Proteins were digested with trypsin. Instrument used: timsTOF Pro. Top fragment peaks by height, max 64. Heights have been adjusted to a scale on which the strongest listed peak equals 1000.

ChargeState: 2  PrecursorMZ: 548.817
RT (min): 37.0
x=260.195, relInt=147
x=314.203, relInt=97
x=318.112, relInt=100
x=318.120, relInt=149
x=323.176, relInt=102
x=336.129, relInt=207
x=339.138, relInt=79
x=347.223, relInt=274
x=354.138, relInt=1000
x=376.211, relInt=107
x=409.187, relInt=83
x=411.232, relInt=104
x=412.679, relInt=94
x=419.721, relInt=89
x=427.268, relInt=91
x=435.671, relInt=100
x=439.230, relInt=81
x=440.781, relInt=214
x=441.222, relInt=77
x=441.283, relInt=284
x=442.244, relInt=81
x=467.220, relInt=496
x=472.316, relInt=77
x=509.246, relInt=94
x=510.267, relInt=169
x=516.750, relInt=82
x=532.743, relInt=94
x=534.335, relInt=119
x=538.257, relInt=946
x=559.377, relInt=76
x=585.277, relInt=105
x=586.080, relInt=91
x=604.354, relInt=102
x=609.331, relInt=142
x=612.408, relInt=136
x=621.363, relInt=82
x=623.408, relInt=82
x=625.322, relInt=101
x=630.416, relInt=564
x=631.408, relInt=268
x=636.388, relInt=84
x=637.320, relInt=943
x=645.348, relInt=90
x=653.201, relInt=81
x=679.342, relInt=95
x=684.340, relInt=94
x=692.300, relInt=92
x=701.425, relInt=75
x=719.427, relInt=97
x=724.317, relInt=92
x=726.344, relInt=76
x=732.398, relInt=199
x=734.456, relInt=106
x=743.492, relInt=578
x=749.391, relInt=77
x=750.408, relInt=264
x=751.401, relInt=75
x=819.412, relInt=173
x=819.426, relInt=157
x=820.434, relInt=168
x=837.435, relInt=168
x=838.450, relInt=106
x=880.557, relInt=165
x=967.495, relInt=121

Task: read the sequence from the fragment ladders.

The precursor at m/z 548.817, charge 2+, has a neutral mass of 1095.619 Da.

y series (read from the C-terminus; start 19.018, water plus a proton):
y2 260.195: +241.177 = a gap (could be K + L/I, in either order)
y3 347.223: +87.028 = S
y5 559.377: +212.154 = a gap (could be L/I + V, in either order)
y6 630.416: +71.039 = A
y7 743.492: +113.076 = L/I
y8 880.557: +137.065 = H
Step from the last y ion to MH+: 216.07 = a gap (could be D + T, or E + S, in either order)

Beginning at a proton (1.007), read the b ions from the N-terminus:
b 354.138: +353.131 = a gap of unknown composition
b 467.220: +113.082 = L/I
b 538.257: +71.037 = A
b 637.320: +99.063 = V
b 750.408: +113.088 = L/I
b 837.435: +87.027 = S
MH+ - H2O - last b ion: 241.18 = a gap (could be K + L/I, in either order)

The steps fix {216.07}HLAVLS{241.177}, where a mass stands for residues that they leave open. L stands for leucine or isoleucine, which have the same mass.

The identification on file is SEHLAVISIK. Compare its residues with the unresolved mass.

216.07: SE, 216.075 by calculation
241.177: IK, 241.179 by calculation
Total: 1095.629 Da calculated, 1095.619 Da from the precursor.

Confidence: almost certain, 99%
What each peak is: 260.20 y2 +IK, 347.22 y3 +S, 559.38 y5 +VI, 630.42 y6 +A, 743.49 y7 +L, 880.56 y8 +H, 440.78 y8²⁺, 354.14 b3 +SEH, 467.22 b4 +L, 538.26 b5 +A, 637.32 b6 +V, 750.41 b7 +I, 837.44 b8 +S, 612.41 y6-H2O, 336.13 b3-H2O, 732.40 b7-H2O, 819.43 b8-H2O, 609.33 a6, 314.20 int. ISI